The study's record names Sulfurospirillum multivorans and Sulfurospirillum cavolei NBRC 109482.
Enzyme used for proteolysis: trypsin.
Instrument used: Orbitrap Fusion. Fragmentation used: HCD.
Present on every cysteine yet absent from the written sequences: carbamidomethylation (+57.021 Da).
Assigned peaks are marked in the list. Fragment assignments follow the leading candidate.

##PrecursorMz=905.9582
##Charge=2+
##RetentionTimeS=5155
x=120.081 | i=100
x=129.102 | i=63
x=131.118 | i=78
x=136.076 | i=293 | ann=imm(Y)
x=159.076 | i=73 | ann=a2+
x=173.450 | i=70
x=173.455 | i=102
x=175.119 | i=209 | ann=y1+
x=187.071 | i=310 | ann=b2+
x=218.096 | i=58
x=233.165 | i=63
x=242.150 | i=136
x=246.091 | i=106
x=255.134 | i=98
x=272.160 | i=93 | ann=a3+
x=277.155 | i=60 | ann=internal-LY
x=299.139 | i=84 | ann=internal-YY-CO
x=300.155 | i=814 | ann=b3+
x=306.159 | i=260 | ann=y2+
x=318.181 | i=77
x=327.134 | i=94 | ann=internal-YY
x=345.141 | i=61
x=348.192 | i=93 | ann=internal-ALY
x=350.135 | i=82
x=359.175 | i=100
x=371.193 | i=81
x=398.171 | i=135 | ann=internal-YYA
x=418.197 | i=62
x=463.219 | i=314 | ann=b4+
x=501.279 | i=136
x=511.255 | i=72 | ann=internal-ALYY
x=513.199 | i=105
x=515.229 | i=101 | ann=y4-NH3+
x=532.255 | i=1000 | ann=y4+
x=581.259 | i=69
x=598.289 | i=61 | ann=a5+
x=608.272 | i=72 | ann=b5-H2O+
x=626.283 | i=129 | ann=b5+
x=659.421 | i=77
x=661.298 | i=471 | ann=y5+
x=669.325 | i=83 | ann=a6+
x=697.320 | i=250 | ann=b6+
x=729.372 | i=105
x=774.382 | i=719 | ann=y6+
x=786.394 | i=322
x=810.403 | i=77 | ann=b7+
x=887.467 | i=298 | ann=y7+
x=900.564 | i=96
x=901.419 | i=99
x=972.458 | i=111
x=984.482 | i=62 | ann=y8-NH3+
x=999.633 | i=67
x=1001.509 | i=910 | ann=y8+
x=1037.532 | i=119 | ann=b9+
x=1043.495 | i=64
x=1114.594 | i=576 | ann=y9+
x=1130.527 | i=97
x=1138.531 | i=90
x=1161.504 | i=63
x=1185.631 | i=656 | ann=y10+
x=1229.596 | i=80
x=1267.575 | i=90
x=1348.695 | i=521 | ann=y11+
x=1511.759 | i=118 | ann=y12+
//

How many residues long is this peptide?
Residues: 15.

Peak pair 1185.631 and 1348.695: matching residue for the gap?
A difference of 163.064 is observed; it matches tyrosine (Y), residue mass 163.063.

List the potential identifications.
DALYYAINIIEPEMR
Match confidence: very high

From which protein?
Methionine aminopeptidase (map, A0AA86AN77, Sulfurospirillum multivorans), residues 129 to 143.

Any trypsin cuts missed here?
Missed cleavages: none.